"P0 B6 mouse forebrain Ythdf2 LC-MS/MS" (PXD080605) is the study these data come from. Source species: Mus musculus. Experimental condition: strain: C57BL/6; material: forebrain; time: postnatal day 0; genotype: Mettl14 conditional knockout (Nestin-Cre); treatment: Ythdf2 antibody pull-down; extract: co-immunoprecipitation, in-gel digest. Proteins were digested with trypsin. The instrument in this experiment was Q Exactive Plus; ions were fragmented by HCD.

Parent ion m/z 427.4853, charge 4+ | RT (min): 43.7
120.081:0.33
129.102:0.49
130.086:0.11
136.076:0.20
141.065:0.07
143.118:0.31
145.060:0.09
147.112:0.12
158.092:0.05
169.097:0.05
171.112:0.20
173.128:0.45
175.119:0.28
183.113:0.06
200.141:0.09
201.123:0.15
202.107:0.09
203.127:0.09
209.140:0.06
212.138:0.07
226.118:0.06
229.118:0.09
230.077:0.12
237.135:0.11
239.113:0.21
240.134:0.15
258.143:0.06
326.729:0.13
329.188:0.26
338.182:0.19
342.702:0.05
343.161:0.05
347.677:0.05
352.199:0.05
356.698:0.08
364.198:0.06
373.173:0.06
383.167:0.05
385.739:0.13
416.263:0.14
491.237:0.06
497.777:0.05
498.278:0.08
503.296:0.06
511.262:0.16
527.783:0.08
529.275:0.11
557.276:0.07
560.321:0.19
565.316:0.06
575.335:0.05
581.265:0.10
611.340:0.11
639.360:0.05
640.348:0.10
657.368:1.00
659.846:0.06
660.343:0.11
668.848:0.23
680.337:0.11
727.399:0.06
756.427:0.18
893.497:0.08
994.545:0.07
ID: IGSLDNITHVPGGGNKK
Conf.: confident
Molecular formula: C73H123N23O24; Calculated monoisotopic mass: 1705.9111 Da; Precursor mass error: +0.6 ppm; Explained intensity: 52%; Bonds covered: 12 of 16; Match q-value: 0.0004; Source protein: Microtubule-associated protein tau (Mapt, P10637); Organism: Mus musculus; Observed mass: 1705.912 Da; Order not shown by the fragments: I1-G2, N6-I7, N15-K16
What each peak is: 657.368 [y7], 129.102 [y1-H2O], 143.118 [a2], 329.188 [y7++], 668.848 [y13++], 171.112 [b2], 560.321 [y6], 338.182 [THV internal], 756.427 [y8], 511.262 [PGGGNK internal], 240.134 [b3-H2O], 147.112 [y1], 130.086 [y1-NH3], 660.343 [y13-NH3++], 611.340 [y12++], 640.348 [y7-NH3], 893.497 [y9], 994.545 [y10], 659.846 [b14++], 373.173 [GSLD internal], 503.296 [y5], 258.143 [b3], 343.161 [LDN internal], 352.199 [ITH internal], 497.777 [y10++], 383.167 [PGGGN internal]